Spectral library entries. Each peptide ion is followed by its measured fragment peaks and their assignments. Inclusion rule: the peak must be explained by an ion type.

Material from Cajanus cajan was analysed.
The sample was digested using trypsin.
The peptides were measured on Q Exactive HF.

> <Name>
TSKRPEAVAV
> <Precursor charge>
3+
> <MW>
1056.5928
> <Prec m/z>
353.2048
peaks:
161.092,19 <a2>
189.087,13 <b2>
189.124,11 <y2>
199.108,7 <internal PE-CO>
227.103,10 <internal PE>
298.139,8 <internal PEA>
350.193,9 <b6++>
376.704,8 <b7-H2O++>
385.711,24 <b7++>
426.242,6 <b8-H2O++>
435.245,11 <b8++>
473.282,9 <b4>
671.383,7 <a6>
699.379,32 <b6>
742.421,44 <a7>
770.415,100 <b7>
869.483,26 <b8>
$$$$
Probability: 0.99

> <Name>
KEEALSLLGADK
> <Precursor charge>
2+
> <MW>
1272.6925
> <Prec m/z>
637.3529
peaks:
130.086,39 <y1-NH3>
147.113,47 <y1>
173.128,10 <internal LS-CO>
185.128,13 <internal AL>
201.123,9 <internal LS>
227.175,9 <internal LL>
240.134,55 <b2-H2O>
258.144,28 <b2>
262.140,48 <y2>
333.176,14 <y3>
370.161,9 <b3-NH3>
371.228,9 <internal SLLG>
390.198,89 <y4>
503.282,52 <y5>
616.366,32 <y6>
628.842,12 <parent-NH3++>
658.342,10 <b6>
703.397,77 <y7>
771.424,24 <b7>
816.481,40 <y8>
884.503,9 <b8>
887.524,47 <y9>
1016.565,100 <y10>
1127.589,12 <b11>
1145.601,71 <y11>
$$$$
Probability: 0.99